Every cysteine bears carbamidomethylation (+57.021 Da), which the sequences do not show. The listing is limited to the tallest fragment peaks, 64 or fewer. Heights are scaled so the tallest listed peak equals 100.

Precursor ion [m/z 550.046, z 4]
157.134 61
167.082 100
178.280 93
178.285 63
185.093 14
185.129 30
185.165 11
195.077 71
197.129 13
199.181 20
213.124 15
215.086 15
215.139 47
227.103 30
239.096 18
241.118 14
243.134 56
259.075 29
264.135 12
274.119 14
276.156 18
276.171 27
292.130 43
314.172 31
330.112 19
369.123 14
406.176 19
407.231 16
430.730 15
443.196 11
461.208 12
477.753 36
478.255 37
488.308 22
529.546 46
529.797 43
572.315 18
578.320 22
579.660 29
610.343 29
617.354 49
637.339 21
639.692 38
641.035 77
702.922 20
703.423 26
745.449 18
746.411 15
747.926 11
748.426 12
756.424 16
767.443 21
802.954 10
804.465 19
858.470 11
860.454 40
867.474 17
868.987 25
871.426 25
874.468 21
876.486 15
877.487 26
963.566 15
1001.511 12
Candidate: EM(+15.99)ALELFKPFVMKELVEK
Estimated confidence: confident, 99%
Could also be: none found
Monoisotopic mass: 2196.1574 Da; Explained intensity: 25%; Bond coverage: 10 of 17; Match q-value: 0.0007; Observed mass: 2196.155 Da
Fragment assignments: 259.075 -> b2-H2O | 276.156 -> y2 | 314.172 -> internal-ALE | 330.112 -> b3-H2O | 407.231 -> y10³⁺ | 443.196 -> b4-H2O | 461.208 -> b4 | 488.308 -> y4 | 579.660 -> y14³⁺ | 610.343 -> y10²⁺ | 617.354 -> y5 | 641.035 -> y16³⁺ | 745.449 -> y6 | 747.926 -> y12²⁺ | 748.426 -> y12²⁺ 13C | 804.465 -> y13²⁺ | 858.470 -> y7-H2O | 868.987 -> y14²⁺ | 876.486 -> y7

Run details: Sample details: organism: Bacillus subtilis; material: purified RNA polymerase complex; genotype: RNAP from helD and rpoE (delta) deletion strain; treatment: HelD added; extract: SEC-enriched crosslinked peptides; fraction: SEC fraction 6. Digestion was done with trypsin. Mass spectrometer: Orbitrap Fusion Lumos.